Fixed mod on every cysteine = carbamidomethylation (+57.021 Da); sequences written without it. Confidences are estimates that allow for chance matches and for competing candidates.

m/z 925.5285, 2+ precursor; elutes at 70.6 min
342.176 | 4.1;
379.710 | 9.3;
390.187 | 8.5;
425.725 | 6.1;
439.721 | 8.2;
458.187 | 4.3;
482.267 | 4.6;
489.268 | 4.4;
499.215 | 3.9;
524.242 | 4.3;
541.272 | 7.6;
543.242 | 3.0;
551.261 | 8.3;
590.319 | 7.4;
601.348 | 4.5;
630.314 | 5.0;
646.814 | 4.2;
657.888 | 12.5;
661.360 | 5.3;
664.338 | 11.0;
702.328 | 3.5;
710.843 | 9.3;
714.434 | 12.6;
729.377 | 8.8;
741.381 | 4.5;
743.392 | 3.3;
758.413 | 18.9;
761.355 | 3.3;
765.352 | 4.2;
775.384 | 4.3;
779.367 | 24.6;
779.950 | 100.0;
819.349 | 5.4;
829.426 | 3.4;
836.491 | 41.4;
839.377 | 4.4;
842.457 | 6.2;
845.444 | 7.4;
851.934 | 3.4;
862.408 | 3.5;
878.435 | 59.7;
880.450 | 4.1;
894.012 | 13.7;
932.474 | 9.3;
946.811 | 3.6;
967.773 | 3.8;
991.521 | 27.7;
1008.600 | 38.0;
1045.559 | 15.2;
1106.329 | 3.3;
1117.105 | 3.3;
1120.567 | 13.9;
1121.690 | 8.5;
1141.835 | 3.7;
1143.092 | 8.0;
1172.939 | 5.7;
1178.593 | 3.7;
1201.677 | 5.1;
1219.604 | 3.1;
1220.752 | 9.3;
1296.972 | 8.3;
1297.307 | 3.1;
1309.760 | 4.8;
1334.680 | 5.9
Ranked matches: unknown
Observed mass: 1849.042 Da

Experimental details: The origin of the sample is Arabidopsis thaliana. Recorded for this sample: extract: IgG bead affinity purification, in-gel tryptic digest. The proteins were cleaved with trypsin. Acquired on maXis.